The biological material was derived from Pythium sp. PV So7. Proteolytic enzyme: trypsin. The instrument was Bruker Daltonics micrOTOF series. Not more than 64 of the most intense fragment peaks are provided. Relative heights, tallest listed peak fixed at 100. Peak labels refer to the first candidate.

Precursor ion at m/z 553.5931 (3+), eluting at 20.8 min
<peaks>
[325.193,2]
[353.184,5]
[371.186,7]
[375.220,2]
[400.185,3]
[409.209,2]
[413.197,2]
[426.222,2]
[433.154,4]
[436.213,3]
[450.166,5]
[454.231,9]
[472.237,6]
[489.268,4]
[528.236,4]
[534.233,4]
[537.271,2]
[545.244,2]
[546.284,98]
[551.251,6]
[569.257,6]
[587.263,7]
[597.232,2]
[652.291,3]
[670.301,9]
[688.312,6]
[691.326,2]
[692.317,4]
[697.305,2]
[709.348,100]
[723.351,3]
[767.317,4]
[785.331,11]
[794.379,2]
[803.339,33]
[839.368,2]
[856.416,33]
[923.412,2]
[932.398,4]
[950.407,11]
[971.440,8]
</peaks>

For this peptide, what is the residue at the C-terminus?
The residue is lysine (K).

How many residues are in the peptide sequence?
14 residues long.

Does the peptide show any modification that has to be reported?
No modifications to list.

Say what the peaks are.
353.184 (b3-H2O), 371.186 (b3), 375.220 (y3), 433.154 (internal TDTD), 454.231 (b4-H2O), 472.237 (b4), 489.268 (y4), 528.236 (y9-NH3^2), 546.284 (y5), 569.257 (b5-H2O), 587.263 (b5), 670.301 (b6-H2O), 688.312 (b6), 692.317 (y6-NH3), 709.348 (y6), 785.331 (b7-H2O), 803.339 (b7), 856.416 (y7), 932.398 (b8-H2O), 950.407 (b8), 971.440 (y8)

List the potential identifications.
EQLTDTDFYGNDIK
ID confidence: 99%

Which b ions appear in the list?
b3, b4, b5, b6, b7 and b8.

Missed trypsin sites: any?
No, none.

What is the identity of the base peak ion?
The ion y6 gives the peak at m/z 709.348; it corresponds to the last 6 residues (YGNDIK), charge 1+.